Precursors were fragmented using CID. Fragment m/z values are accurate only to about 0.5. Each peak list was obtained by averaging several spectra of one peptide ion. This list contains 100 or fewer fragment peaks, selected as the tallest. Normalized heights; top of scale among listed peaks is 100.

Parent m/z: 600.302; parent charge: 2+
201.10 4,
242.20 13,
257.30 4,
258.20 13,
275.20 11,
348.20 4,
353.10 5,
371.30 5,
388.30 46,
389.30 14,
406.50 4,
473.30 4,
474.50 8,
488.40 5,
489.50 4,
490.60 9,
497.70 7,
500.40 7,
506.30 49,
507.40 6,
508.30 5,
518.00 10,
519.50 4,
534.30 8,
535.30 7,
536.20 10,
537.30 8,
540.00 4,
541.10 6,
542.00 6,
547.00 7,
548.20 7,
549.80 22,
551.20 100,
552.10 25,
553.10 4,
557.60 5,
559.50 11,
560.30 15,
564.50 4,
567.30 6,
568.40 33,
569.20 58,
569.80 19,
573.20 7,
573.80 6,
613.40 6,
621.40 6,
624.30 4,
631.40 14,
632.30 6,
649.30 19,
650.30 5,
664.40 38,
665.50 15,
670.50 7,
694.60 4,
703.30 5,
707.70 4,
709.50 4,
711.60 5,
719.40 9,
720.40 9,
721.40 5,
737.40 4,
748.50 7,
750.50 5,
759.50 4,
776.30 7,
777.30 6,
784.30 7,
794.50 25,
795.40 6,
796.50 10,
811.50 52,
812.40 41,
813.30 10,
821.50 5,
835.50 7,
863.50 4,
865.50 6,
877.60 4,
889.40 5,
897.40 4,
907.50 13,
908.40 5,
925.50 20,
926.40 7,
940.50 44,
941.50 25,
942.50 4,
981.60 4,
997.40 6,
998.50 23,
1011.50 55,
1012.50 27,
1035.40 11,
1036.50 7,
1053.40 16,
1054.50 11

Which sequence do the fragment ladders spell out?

The 2+ precursor ion, m/z 600.302, has neutral mass 1198.589 Da.

Start at 19.018 (water plus a proton) and follow the y series from the C-terminus:
y2 275.20: +256.18 = a gap consistent with K/Q + K/Q
y3 388.30: +113.10 = L/I
y4 551.20: +162.90 = Y
y5 664.40: +113.20 = L/I
y6 811.50: +147.10 = a gap consistent with F, or M(+15.99)
y7 940.50: +129.00 = E
y8 1011.50: +71.00 = A
From the final y ion to the whole peptide (MH+): 188.10 = perhaps G + M, or S + T (order unknown)

b series, read from the N-terminus, starting from a proton (1.007):
b ion 536.20: +535.19 = a gap, left open
b ion 649.30: +113.10 = L/I
b ion 925.50: +276.20 = perhaps E + F, or E + M(+15.99), or L/I + Y (order unknown)
b ion 1053.40: +127.90 = K/Q
Step from the final b ion to the whole peptide (MH+ - H2O): 128.19 = K/Q

That gives <gap 188.10>AE<gap 147.10>LYL(K/Q)(K/Q); these steps do not settle the rest. L = Leu or Ile.

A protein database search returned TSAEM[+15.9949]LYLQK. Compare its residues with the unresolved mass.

188.10 Da is TS, whose residues add up to 188.080.
147.10 Da is M[+15.9949], whose residues add up to 147.035.
The peptide's calculated mass is 1198.590 Da.

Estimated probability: 99%
Peak identities:
b3-H2O 242.20
y2-NH3 258.20
y2 275.20
y3 388.30
y8^2 506.30
y4-NH3 534.30
b5 536.20
y9^2 549.80
y4 551.20
y4 13C 552.10
b6 649.30
b6 13C 650.30
y5 664.40
y5 13C 665.50
y6-NH3 or b7-H2O 794.50
y6 811.50
b8-H2O 907.50
b8-H2O 13C 908.40
b8 925.50
b8 13C 926.40
y7 940.50
y7 13C 941.50
y8 1011.50
y8 13C 1012.50
b9-H2O 1035.40
b9 1053.40
b9 13C 1054.50